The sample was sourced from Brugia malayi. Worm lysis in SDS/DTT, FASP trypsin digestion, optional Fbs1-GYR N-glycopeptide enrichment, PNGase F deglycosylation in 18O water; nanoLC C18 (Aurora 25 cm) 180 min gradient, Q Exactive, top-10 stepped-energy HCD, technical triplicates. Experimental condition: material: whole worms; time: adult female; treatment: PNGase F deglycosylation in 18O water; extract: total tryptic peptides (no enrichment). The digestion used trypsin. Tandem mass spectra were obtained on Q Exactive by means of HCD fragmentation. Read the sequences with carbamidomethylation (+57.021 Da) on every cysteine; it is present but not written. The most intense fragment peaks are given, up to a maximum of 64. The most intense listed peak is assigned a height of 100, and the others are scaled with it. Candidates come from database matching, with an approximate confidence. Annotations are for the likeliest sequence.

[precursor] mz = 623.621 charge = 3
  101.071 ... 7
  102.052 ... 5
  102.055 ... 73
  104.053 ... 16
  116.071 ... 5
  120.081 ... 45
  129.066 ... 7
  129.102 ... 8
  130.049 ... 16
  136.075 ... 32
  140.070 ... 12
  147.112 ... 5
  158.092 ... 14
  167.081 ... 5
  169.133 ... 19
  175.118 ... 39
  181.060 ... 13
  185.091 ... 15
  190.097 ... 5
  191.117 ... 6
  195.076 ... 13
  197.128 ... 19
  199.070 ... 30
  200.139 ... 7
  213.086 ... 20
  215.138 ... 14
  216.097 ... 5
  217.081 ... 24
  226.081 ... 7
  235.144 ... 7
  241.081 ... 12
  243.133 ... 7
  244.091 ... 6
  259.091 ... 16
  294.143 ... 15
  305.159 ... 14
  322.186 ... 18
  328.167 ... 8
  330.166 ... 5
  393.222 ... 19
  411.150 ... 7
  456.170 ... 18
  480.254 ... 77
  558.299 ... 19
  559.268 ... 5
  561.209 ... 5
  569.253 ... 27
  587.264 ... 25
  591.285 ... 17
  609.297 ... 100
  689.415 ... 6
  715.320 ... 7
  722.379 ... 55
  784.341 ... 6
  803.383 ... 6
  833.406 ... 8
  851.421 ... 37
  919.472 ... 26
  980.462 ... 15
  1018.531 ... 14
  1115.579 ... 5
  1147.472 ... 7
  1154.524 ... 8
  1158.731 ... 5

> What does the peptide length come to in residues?
16 residues.

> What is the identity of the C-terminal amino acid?
Arginine, written R.

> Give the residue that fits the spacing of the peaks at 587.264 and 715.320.
Gap of 128.056 observed, consistent with residue mass 128.059 for glutamine (Q).

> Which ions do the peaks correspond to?
101.071 (immonium Q), 102.055 (a1), 120.081 (immonium F), 158.092 (y1-NH3), 175.118 (y1), 199.070 (int SE-H2O), 213.086 (b2-H2O), 215.138 (int EI-CO), 216.097 (int QS), 217.081 (int SE), 226.081 (int EN-H2O), 241.081 (int EE-H2O), 243.133 (int EI), 244.091 (int EN), 259.091 (int EE), 305.159 (y2-NH3), 322.186 (y2), 330.166 (int IES), 393.222 (y3), 456.170 (b4-H2O), 480.254 (y4), 559.268 (a5), 569.253 (b5-H2O), 587.264 (b5), 591.285 (y5-H2O), 609.297 (y5), 715.320 (b6), 722.379 (y6), 784.341 (b7-H2O), 833.406 (y7-H2O), 851.421 (y7), 980.462 (y8), 1147.472 (b10), 1154.524 (y10)

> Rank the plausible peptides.
- ETENIQSSEEIESAFR (0.99)

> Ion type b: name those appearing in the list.
b5, b6 and b10.

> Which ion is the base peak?
The annotation at m/z 609.297 is y5, which stands for the last 5 residues (ESAFR), charge 1+.